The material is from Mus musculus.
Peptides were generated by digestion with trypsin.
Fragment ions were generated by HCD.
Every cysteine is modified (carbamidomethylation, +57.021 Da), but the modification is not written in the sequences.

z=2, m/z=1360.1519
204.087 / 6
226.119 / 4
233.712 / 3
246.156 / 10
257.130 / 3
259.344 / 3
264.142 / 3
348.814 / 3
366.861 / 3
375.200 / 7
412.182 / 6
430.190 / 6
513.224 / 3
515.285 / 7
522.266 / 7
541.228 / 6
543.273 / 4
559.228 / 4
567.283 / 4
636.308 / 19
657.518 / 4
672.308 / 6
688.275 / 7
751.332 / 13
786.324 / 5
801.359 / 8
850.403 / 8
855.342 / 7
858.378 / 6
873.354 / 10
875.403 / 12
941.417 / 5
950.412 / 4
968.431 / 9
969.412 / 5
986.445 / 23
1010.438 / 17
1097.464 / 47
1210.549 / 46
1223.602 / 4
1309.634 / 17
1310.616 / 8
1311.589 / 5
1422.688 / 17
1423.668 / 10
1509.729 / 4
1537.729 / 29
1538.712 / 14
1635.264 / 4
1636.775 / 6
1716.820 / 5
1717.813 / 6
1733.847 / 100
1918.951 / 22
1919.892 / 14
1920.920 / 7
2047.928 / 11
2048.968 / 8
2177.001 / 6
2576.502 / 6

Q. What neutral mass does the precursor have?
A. 2718.289 Da, which is the difference m/z − 1.00728 multiplied by 2.

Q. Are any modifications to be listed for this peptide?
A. Yes, report deamidation on N3.

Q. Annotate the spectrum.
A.
internal QP: 226.12
y2: 246.16
y3: 375.20
b5-18: 412.18
b5: 430.19
a6: 515.29
y4: 522.27
b6: 543.27
y5: 636.31
b7: 672.31
y6: 751.33
b8: 801.36
y7: 850.40
b9: 858.38
b10-18: 968.43
b10-17: 969.41
b10: 986.45
y8: 1010.44
y9: 1097.46
y10: 1210.55
y11: 1309.63
y12: 1422.69
b15: 1509.73
y13: 1537.73
y14: 1636.78
y15-17: 1716.82
y15-17+i: 1717.81
y15: 1733.85
y17: 1918.95
y19: 2177.00

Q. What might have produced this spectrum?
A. ISN(deam)GGLEEGQPVDLVLSCVDNFEAR, strong

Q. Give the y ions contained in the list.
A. y2, y3, y4, y5, y6, y7, y8, y9, y10, y11, y12, y13, y14, y15, y17 and y19.

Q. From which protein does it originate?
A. Ubiquitin-like modifier-activating enzyme 5 (Uba5, Q8VE47), residues 162 to 186.